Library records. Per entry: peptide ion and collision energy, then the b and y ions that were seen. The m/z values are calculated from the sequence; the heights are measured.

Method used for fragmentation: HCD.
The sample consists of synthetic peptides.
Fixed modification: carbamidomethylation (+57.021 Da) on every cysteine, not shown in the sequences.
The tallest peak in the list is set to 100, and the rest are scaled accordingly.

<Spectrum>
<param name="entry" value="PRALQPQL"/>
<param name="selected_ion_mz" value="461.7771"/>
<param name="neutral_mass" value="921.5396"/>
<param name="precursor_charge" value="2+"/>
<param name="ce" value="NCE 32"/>
<masses>132.102 254.161 260.160 283.674 325.198 332.200 357.213 438.282 566.341 663.394 791.452</masses>
<heights>7 5 4 14 3 10 13 15 100 2 6</heights>
<ann>"y1" "b2" "y2" "b5^2+" "b3" "b6^2+" "y3" "b4" "b5" "b6" "b7"</ann>
</Spectrum>

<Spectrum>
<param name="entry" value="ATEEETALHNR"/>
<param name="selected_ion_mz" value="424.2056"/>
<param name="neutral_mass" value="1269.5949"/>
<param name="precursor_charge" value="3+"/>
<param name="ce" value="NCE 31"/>
<masses>173.092 175.119 213.614 270.156 289.162 302.135 305.675 356.198 420.720 426.221 485.241 539.305 549.762 600.286 610.342 711.390 840.432 969.475</masses>
<heights>30 100 8 15 24 2 11 19 12 61 20 37 14 4 28 26 15 9</heights>
<ann>"b2" "y1" "y3^2+" "y4^2+" "y2" "b3" "y5^2+" "y6^2+" "y7^2+" "y3" "y8^2+" "y4" "y9^2+" "y10^2+" "y5" "y6" "y7" "y8"</ann>
</Spectrum>

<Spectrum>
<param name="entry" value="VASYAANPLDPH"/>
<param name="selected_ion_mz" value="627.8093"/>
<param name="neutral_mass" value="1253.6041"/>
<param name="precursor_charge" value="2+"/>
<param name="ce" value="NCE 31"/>
<masses>156.077 171.113 253.130 258.145 368.156 421.208 492.245 563.282 578.293 677.325 692.336 763.373 834.410 997.474 1084.506 1155.543</masses>
<heights>32 27 100 15 12 3 5 2 53 4 16 21 25 6 12 3</heights>
<ann>"y1" "b2" "y2" "b3" "y3" "b4" "b5" "b6" "y5" "b7" "y6" "y7" "y8" "y9" "y10" "y11"</ann>
</Spectrum>

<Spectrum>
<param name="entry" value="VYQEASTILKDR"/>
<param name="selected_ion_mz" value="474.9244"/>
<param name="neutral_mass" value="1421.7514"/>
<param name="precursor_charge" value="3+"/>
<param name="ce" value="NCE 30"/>
<masses>175.119 263.139 290.146 373.232 391.198 416.748 418.241 452.267 516.788 531.325 580.817 644.409 662.349 745.457 832.489 903.526 1032.568</masses>
<heights>60 32 22 8 5 43 52 52 55 100 48 70 62 35 55 62 45</heights>
<ann>"y1" "b2" "y2" "y6^2+" "b3" "y7^2+" "y3" "y8^2+" "y9^2+" "y4" "y10^2+" "y5" "y11^2+" "y6" "y7" "y8" "y9"</ann>
</Spectrum>

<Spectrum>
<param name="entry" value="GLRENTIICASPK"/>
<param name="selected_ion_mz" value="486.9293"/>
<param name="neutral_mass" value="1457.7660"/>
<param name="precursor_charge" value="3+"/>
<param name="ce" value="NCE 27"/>
<masses>147.113 171.113 244.166 281.636 327.214 331.198 336.177 338.178 392.719 402.235 456.257 562.265 570.299 644.838 671.347 675.349 784.431 788.433 897.515</masses>
<heights>3 1 13 4 1 6 9 11 2 8 1 44 7 3 62 100 21 6 3</heights>
<ann>"y1" "b2" "y2" "y5^2+" "b3" "y3" "b6^2+" "y6^2+" "b7^2+" "y4" "b4" "y5" "b5" "y11^2+" "b6" "y6" "b7" "y7" "b8"</ann>
</Spectrum>

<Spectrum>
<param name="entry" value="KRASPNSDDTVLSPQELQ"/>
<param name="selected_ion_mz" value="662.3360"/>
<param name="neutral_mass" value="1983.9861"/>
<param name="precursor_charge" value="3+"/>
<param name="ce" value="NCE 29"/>
<masses>147.076 260.160 389.203 428.717 443.272 486.231 517.262 536.755 586.289 614.314 642.831 654.368 686.347 701.346 734.873 741.400 798.902 856.427 863.424 919.966 971.454 1072.502 1171.570 1284.654 1371.686</masses>
<heights>100 31 2 2 2 6 1 10 18 11 19 3 41 4 5 2 23 5 58 19 3 2 5 7 6</heights>
<ann>"y1" "y2" "y3" "b8^2+" "b4" "b9^2+" "y4" "b10^2+" "b11^2+" "y5" "b12^2+" "b6" "b13^2+" "y6" "b14^2+" "b7" "b15^2+" "b8" "b16^2+" "b17^2+" "b9" "b10" "b11" "b12" "b13"</ann>
</Spectrum>

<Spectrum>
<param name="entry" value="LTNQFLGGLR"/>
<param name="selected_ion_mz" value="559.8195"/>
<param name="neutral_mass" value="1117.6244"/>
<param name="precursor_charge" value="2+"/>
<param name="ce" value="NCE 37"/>
<masses>175.119 215.139 258.169 288.203 329.182 345.224 402.246 457.241 515.330 604.309 662.398 790.457 904.500 1005.548</masses>
<heights>24 22 1 3 3 11 97 4 92 2 100 40 71 22</heights>
<ann>"y1" "b2" "y5^2+" "y2" "b3" "y3" "y4" "b4" "y5" "b5" "y6" "y7" "y8" "y9"</ann>
</Spectrum>

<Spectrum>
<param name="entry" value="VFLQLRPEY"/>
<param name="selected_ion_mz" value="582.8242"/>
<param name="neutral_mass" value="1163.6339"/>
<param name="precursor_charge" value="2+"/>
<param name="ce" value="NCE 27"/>
<masses>182.081 247.144 360.228 403.214 408.177 459.756 488.287 492.287 533.290 564.278 601.371 677.362 757.472 805.420 918.504 983.567 1065.573</masses>
<heights>11 60 11 2 21 24 5 4 7 22 3 45 23 60 100 5 16</heights>
<ann>"y1" "b2" "b3" "y6^2+" "y3" "y7^2+" "b4" "b8^2+" "y8^2+" "y4" "b5" "y5" "b6" "y6" "y7" "b8" "y8"</ann>
</Spectrum>

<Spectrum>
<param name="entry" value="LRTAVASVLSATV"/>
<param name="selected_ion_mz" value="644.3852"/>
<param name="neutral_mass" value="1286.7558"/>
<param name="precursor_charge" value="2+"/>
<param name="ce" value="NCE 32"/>
<masses>118.086 219.134 350.211 399.745 456.287 499.803 541.346 585.846 612.383 699.415 798.483 911.567 998.599 1069.636</masses>
<heights>19 81 16 24 25 14 13 13 13 37 100 75 34 46</heights>
<ann>"y1" "y2" "b7^2+" "b8^2+" "b9^2+" "b10^2+" "b5" "b12^2+" "b6" "b7" "b8" "b9" "b10" "b11"</ann>
</Spectrum>

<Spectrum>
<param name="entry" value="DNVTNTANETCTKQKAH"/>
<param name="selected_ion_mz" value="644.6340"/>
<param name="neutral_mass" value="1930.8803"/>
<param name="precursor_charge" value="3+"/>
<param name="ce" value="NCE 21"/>
<masses>156.077 230.077 329.146 430.193 487.248 551.769 608.791 644.309 694.833 751.854 802.378 851.912</masses>
<heights>1 36 19 7 1 1 6 23 15 34 100 24</heights>
<ann>"y1" "b2" "b3" "b4" "y8^2+" "y9^2+" "y10^2+" "y11^2+" "y12^2+" "y13^2+" "y14^2+" "y15^2+"</ann>
</Spectrum>

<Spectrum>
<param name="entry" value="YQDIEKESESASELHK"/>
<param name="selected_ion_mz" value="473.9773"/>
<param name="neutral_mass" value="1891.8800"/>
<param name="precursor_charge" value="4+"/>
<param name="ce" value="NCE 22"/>
<masses>147.113 199.132 284.172 292.129 307.169 342.687 386.203 397.256 407.156 415.542 450.725 453.714 494.241 496.251 497.230 520.240 526.298 534.593 558.762 561.751 577.279 582.932 605.267 613.330 622.810 640.786 649.283 684.367 687.331 743.873 771.400 801.386</masses>
<heights>10 1 6 25 21 6 11 10 10 6 3 3 8 15 3 6 11 100 11 6 51 4 17 35 6 3 6 7 10 1 6 1</heights>
<ann>"y1" "y3^2+" "y2" "b2" "y5^2+" "y6^2+" "y7^2+" "y3" "b3" "y11^3+" "y8^2+" "b7^2+" "y9^2+" "y13^3+" "b8^2+" "b4" "y4" "y14^3+" "y10^2+" "b9^2+" "y15^3+" "b15^3+" "b10^2+" "y5" "y11^2+" "b11^2+" "b5" "y6" "y12^2+" "y13^2+" "y7" "y14^2+"</ann>
</Spectrum>

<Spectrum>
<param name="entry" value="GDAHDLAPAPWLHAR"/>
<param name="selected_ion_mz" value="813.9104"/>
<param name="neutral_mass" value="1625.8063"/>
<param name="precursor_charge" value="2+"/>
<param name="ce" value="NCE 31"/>
<masses>175.119 246.156 381.152 383.215 496.179 496.299 609.263 680.300 682.378 692.368 727.886 779.431 848.390 850.468 947.521 1018.558 1131.642 1246.669 1383.728</masses>
<heights>3 3 11 4 26 2 22 26 1 6 4 13 2 4 100 38 25 25 1</heights>
<ann>"y1" "y2" "b4" "y3" "b5" "y4" "b6" "b7" "y5" "y12^2+" "y13^2+" "y6" "b9" "y7" "y8" "y9" "y10" "y11" "y12"</ann>
</Spectrum>